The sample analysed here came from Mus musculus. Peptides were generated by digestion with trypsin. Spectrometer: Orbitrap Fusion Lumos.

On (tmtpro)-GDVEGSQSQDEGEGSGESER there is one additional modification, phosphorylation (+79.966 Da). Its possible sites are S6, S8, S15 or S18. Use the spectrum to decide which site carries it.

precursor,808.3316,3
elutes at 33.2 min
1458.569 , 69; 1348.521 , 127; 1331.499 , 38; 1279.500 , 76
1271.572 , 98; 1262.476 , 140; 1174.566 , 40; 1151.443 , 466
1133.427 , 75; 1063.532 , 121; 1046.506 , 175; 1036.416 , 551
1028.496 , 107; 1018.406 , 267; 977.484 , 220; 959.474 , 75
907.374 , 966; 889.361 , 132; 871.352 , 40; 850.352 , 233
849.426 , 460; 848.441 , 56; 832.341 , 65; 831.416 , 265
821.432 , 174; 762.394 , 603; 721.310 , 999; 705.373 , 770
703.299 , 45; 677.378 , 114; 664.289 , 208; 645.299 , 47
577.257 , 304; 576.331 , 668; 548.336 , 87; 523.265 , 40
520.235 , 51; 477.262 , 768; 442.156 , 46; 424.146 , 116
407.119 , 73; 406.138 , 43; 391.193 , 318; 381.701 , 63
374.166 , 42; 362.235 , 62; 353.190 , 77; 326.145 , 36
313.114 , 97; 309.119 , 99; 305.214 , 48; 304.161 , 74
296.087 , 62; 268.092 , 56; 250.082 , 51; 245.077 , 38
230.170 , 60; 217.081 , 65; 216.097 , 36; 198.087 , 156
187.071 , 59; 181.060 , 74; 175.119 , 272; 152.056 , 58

A modification at S8 accounts for b6 at 849.426 and b7 at 977.484, whereas one at S6 does not. S8 accounts for y7 at 721.310, y9 at 907.374 and y10 at 1036.416, which S15 cannot do. Modification at S8 explains y7 at 721.310, y9 at 907.374 and y10 at 1036.416; modification at S18 does not. S8 is the site: (tmtpro)-GDVEGSQS(ph)QDEGEGSGESER.

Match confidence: secure, 99%
Peak labels: y1 at 175.119, int(EG) at 187.071, int(SQ-H2O) at 198.087, int(SQ) at 216.097, int(ES) at 217.081, int(DE) at 245.077, y2 at 304.161, whole tag at 305.214, b1 at 362.235, y3-NH3 at 374.166, y3 at 391.193, b2 at 477.262, y4 at 520.235, a3 at 548.336, b3 at 576.331, y5 at 577.257, y6 at 664.289, a4 at 677.378, y7-H2O at 703.299, b4 at 705.373, y7 at 721.310, b5 at 762.394, a6 at 821.432, b6-H2O at 831.416, y8-H2O at 832.341, b6 at 849.426, y8 at 850.352, y9-H2O at 889.361, y9 at 907.374, b7-H2O at 959.474, b7 at 977.484, y10-H2O at 1018.406, y10 at 1036.416, b8-H3PO4 at 1046.506, y11-H2O at 1133.427, y11 at 1151.443, b9-H3PO4 at 1174.566, y12-NH3 at 1262.476, y12 at 1279.500, y13-H3PO4 at 1348.521